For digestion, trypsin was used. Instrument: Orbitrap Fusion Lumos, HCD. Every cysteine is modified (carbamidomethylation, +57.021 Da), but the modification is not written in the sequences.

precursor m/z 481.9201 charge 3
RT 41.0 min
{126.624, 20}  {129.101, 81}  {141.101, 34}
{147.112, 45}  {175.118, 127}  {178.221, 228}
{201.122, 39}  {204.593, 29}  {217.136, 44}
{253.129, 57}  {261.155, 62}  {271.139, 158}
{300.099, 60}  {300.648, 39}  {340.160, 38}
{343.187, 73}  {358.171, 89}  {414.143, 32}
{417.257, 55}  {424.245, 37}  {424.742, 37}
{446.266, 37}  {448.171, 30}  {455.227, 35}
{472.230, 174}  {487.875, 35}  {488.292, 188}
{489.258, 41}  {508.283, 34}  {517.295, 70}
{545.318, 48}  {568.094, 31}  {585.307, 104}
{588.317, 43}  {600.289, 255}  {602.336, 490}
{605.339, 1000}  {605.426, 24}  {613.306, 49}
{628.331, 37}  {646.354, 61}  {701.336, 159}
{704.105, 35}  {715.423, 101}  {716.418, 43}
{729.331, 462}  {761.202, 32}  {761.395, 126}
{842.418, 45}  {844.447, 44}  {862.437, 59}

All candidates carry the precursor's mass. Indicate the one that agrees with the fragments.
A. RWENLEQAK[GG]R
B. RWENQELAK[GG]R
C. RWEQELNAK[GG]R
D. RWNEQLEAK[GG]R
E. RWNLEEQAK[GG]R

The answer is C, RWEQELNAK[GG]R.

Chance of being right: 99%
Fragment ions:
y1 175.118
b4++ 300.648
b2 343.187
y2 417.257
b3 472.230
y3 488.292
y4-NH3 585.307
b4 600.289
y4 602.336
a5 701.336
y5 715.423
b5 729.331
b6 842.418